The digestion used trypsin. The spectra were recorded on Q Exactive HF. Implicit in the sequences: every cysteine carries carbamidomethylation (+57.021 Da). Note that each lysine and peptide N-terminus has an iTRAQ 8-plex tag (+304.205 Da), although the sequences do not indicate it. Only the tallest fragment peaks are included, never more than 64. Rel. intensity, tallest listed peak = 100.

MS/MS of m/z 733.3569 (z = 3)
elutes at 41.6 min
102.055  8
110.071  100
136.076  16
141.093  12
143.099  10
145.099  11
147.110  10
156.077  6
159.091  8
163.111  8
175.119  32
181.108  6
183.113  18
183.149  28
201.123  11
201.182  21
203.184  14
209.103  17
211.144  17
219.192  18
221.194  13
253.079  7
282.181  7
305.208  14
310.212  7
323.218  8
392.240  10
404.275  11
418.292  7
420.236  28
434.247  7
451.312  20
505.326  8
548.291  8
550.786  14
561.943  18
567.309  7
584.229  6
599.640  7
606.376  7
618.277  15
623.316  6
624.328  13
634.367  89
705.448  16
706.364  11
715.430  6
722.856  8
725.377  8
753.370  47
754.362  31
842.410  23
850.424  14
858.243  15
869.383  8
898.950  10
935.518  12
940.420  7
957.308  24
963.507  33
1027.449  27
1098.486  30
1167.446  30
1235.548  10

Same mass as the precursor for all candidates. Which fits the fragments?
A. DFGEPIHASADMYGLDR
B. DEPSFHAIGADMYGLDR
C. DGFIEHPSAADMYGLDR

Answer: A, DFGEPIHASADMYGLDR. The number of matched b and y ions is 17 for A, 7 for B and 10 for C.

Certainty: 0.99
Interpreted peaks: {"175.119": "y1", "623.316": "y5", "754.362": "y6", "869.383": "y7", "940.420": "y8", "1027.449": "y9", "1098.486": "y10", "1235.548": "y11", "618.277": "y11^2", "420.236": "b1", "567.309": "b2", "624.328": "b3", "753.370": "b4", "850.424": "b5", "963.507": "b6", "550.786": "b7^2", "722.856": "b11^2", "392.240": "a1", "725.377": "a4", "935.518": "a6", "181.108": "internal HA-CO", "183.149": "internal PI-CO", "209.103": "internal HA", "211.144": "internal PI", "102.055": "immonium E", "110.071": "immonium H", "136.076": "immonium Y"}